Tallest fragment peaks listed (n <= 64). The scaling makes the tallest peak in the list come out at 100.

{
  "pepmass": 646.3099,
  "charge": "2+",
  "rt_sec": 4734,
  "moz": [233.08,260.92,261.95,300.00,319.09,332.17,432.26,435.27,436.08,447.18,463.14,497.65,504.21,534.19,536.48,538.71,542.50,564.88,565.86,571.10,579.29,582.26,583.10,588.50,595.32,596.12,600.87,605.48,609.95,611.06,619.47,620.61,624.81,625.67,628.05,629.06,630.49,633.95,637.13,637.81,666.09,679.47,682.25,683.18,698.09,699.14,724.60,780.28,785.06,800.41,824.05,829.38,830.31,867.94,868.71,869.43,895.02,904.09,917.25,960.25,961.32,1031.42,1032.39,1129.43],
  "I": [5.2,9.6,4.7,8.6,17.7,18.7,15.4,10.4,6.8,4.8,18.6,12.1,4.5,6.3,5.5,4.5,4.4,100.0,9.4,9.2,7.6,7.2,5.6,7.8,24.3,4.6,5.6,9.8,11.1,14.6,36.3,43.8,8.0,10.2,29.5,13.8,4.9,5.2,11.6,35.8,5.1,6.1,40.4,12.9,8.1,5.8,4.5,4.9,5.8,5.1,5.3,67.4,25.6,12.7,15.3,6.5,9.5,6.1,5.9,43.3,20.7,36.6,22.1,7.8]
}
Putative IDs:
1. YPAMFSYIGSR (prob. 50%)
2. YPAMFSYLGSR (prob. 50%)
These differ only by I and L, which have the same mass.
Measured neutral mass: 1290.605 Da
Fragment matches, taking the likeliest candidate:
mz,ion
233.08,a(2)
260.92,b(2)
319.09,y(3)
332.17,b(3)
432.26,y(4)
435.27,a(4)
463.14,b(4)
564.88,y(10)(2+)
582.26,a(5)
595.32,y(5)
637.13,precursor-H2O(2+)
682.25,y(6)
683.18,y(6) M+1
829.38,y(7)
830.31,y(7) M+1
960.25,y(8)
961.32,y(8) M+1
1031.42,y(9)
1032.39,y(9) M+1

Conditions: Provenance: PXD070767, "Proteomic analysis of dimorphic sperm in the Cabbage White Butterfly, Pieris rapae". Source organism: Pieris rapae rapae. Digestion protease: trypsin. Instrument and fragmentation method: Orbitrap Fusion Lumos, CID. Fragment tolerance: 0.5 m/z.